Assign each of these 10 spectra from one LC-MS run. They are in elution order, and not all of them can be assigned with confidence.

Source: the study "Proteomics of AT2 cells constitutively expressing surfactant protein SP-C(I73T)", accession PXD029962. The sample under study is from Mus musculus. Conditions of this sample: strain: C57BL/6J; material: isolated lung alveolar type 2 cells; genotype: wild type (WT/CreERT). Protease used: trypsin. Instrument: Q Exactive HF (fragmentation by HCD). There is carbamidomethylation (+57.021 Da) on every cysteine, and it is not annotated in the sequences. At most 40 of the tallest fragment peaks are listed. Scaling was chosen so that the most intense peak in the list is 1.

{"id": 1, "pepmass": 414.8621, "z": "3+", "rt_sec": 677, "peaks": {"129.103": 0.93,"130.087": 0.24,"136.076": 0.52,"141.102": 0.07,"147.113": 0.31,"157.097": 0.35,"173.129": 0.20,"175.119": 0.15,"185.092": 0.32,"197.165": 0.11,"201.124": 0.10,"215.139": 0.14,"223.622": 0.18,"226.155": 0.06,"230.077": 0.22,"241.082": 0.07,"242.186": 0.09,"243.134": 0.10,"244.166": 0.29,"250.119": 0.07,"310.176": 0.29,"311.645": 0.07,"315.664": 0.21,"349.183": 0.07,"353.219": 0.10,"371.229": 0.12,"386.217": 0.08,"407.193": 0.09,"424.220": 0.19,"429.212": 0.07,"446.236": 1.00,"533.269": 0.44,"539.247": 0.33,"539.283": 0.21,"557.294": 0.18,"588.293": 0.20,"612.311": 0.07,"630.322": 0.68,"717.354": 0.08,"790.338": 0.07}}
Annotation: y1-H2O 129.103; y1-NH3 130.087; imm Y 136.076; y1 147.113; b2 242.186; y2 310.176; b3-H2O 353.219; b3 371.229; y3-NH3 407.193; y3 424.220; y4 539.247; b5-H2O 539.283; b5 557.294
Rank 1: KLEEGM(+15.99)DNYK
Posterior probability: 0.99
Modifications: oxidation on M6; Error: +3.7 ppm; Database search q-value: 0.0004

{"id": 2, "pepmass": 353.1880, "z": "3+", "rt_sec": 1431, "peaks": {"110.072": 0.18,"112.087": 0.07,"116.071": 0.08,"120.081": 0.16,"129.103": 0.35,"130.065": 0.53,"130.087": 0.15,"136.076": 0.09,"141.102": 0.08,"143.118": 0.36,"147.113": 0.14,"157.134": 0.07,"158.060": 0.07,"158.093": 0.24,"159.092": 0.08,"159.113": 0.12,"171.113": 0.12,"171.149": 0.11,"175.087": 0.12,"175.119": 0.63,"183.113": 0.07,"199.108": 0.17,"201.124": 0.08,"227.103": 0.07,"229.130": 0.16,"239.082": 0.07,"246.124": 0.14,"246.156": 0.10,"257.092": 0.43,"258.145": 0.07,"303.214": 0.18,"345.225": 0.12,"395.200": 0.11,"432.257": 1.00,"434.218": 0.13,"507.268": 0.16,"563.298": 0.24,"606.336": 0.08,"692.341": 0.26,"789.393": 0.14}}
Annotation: -
Rank 1: no reliable match

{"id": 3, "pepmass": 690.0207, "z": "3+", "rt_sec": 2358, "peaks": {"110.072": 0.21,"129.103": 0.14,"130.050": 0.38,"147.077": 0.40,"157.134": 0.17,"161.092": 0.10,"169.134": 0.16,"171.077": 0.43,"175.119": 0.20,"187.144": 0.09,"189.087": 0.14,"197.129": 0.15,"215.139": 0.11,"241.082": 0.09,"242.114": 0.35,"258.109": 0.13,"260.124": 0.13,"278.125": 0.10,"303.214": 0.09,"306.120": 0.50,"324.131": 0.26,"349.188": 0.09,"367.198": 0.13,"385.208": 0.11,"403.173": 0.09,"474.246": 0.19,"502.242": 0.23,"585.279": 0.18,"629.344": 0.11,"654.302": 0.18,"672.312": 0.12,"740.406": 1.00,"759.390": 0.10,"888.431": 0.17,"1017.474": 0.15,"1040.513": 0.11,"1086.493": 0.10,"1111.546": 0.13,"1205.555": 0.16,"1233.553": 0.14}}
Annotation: a2 161.092; b2-H2O 171.077; y1 175.119; b2 189.087; b3-H2O 242.114; b3 260.124; y2 303.214; y7 740.406; y10 1040.513; y11 1111.546
Rank 1: TSAITLGNAQAGQDPGPGEKR
Posterior probability: 0.90
Modifications: none; Error: +2.8 ppm; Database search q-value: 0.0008

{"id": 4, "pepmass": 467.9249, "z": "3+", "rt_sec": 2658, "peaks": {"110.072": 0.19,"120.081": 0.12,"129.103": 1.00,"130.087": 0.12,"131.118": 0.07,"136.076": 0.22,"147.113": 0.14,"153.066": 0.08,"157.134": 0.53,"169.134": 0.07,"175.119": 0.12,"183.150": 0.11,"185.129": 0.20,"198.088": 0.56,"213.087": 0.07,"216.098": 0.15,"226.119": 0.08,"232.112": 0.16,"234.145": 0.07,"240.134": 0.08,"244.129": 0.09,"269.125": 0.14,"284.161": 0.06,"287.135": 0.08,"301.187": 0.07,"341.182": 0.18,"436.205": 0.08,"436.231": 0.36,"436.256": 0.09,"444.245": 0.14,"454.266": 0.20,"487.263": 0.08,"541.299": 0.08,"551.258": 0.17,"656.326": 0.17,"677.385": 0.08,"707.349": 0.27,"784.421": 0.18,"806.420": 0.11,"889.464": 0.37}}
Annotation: a2 157.134; b2 185.129; int(AGS-H2O) 198.088; int(AGS) 216.098; y2 234.145; int(AGSA) 287.135; int(PDK) 341.182; y4 436.205; y8-H2O(2+) 436.231; int(DKLS) 444.245; int(LPDK) 454.266; int(PDKLS) 541.299; int(PDKLSD) 656.326; y6 677.385; y8 889.464
Rank 1: LAGSALPDKLSDKS
Posterior probability: 0.90
Modifications: none; Error: +1.3 ppm; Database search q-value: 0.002

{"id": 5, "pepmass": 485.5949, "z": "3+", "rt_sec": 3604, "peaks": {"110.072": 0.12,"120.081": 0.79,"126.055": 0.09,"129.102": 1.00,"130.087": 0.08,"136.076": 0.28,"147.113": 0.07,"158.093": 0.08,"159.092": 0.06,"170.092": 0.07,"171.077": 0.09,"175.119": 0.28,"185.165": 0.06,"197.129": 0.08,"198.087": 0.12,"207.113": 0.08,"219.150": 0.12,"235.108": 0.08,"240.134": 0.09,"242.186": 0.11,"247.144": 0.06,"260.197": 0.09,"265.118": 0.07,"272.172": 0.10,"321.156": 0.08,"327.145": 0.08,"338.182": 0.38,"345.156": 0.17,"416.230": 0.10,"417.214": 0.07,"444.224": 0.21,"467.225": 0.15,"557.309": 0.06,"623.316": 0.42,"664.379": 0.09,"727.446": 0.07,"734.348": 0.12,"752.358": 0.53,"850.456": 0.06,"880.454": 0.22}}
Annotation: imm F 120.081; imm Y 136.076; y1-NH3 158.093; y1 175.119; b2-H2O 198.087; int(SF-CO) 207.113; int(FV-CO) 219.150; int(SF) 235.108; int(LK) 242.186; int(FV) 247.144; y2-NH3 321.156; y2 338.182; b3-H2O 345.156; b4-H2O 444.224; y3 467.225; b5-H2O 557.309; y5 623.316; y6-H2O 734.348; y6 752.358; y7 880.454
Rank 1: QSFVLKEGVEYR
Posterior probability: 0.99
Modifications: none; Error: +4.4 ppm; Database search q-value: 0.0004

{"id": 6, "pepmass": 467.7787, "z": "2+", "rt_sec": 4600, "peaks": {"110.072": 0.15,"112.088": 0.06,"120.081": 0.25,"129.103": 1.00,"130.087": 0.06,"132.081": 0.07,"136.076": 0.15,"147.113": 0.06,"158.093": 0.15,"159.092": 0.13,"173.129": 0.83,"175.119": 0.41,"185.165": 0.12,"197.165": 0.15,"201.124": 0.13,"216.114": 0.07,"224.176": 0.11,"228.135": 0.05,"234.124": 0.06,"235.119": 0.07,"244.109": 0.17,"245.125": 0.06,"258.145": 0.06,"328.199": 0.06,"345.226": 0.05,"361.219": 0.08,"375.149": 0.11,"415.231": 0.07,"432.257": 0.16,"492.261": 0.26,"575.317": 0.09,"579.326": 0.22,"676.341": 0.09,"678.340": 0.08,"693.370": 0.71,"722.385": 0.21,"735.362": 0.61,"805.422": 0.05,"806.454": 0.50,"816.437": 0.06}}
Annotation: imm R-NH3 112.088; imm F 120.081; y1-NH3 158.093; y1 175.119; b2-H2O 224.176; int(SGL) 258.145; y3-NH3 328.199; y3 345.226; y4-NH3 415.231; y4 432.257; y5 579.326; y6-NH3 676.341; y6 693.370; y7 806.454
Rank 1: KLNFSGLR
Posterior probability: 0.99
Modifications: none; Error: +3.5 ppm; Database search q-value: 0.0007

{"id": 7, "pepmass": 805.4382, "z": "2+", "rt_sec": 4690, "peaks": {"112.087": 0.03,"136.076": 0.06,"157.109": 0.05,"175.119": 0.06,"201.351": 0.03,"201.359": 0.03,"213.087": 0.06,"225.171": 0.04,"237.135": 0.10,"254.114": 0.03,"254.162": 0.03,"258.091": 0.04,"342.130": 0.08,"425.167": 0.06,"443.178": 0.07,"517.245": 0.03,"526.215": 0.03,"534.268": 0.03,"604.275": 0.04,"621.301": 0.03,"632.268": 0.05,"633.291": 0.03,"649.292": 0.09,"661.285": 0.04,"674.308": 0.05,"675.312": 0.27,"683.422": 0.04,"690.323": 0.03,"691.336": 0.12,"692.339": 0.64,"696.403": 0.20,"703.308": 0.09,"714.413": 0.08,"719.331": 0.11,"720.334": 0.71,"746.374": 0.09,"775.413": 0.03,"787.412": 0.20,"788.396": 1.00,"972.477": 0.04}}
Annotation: imm R-NH3 112.087; y1-H2O 157.109; y1 175.119; b2-H2O 254.114; y6 683.422
Rank 1: (+42.01)-TQEEAGRLPQVLAR
Posterior probability: 0.60

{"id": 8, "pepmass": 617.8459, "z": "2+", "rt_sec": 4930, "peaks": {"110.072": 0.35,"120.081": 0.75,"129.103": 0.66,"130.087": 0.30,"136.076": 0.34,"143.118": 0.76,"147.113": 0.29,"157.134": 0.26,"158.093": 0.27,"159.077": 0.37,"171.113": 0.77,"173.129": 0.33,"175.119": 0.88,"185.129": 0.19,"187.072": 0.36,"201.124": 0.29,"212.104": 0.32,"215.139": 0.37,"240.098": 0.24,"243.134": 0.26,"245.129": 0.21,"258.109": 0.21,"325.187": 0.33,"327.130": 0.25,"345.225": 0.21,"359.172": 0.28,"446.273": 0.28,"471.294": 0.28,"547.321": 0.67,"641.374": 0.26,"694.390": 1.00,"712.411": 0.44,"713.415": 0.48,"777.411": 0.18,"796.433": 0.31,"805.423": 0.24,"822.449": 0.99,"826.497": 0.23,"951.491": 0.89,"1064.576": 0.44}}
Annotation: imm F 120.081; a2 143.118; int(AL-CO) 157.134; y1-NH3 158.093; b2 171.113; y1 175.119; int(AL) 185.129; int(LE-CO) 215.139; int(EQ-H2O) 240.098; int(LE) 243.134; int(EQ) 258.109; y3 345.225; y4 446.273; y5 547.321; y6 694.390; y7-NH3 805.423; y7 822.449; y8 951.491; y9 1064.576
Rank 1: VALEQFTTAVR
Posterior probability: 0.99
Modifications: none; Error: +4.5 ppm; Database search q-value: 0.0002

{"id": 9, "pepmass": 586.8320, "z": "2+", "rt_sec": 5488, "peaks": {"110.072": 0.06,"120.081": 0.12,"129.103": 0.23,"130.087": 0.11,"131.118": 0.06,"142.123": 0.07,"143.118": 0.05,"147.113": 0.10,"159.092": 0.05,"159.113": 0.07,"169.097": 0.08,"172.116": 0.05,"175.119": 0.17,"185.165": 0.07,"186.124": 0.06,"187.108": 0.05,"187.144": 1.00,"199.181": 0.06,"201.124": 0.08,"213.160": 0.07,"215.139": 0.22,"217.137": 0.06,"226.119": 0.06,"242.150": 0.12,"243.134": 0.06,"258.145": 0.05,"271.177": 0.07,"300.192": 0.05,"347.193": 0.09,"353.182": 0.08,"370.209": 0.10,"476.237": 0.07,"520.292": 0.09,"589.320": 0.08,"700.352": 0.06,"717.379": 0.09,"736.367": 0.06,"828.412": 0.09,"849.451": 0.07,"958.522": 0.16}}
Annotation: y1-H2O 129.103; y1-NH3 130.087; y1 147.113; a2 187.144; b2 215.139; int(LQ) 242.150; int(LE) 243.134; y2-H2O 258.145; y3 347.193; int(LQQ) 370.209; y4 476.237; y5 589.320; y6-NH3 700.352; y6 717.379; y7-NH3 828.412; y8 958.522
Rank 1: TILQQLEAEK
Posterior probability: 0.99
Modifications: none; Error: +3.9 ppm; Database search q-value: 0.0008

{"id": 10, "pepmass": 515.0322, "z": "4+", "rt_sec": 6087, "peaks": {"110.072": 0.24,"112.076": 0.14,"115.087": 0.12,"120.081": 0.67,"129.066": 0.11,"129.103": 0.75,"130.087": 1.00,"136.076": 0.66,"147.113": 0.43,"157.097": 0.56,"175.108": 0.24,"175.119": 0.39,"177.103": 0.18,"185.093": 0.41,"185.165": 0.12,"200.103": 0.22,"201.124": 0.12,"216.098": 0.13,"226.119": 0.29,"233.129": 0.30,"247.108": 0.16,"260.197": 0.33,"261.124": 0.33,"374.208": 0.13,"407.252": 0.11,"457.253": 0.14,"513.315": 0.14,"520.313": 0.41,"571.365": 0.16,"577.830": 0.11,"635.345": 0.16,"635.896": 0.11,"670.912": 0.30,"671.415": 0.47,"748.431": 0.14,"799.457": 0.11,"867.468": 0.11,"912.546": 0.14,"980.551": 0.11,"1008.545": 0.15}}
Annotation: imm H 110.072; y1-H2O 129.103; y1-NH3 130.087; imm Y 136.076; y1 147.113; a2 157.097; b2 185.093; y2 260.197; int(PYL) 374.208; int(IHR) 407.252; y4 520.313; y9(2+) 577.830
Rank 1: SPQYSQVIHRLPMPYLK
Posterior probability: 0.90
Modifications: none; Error: +3.3 ppm; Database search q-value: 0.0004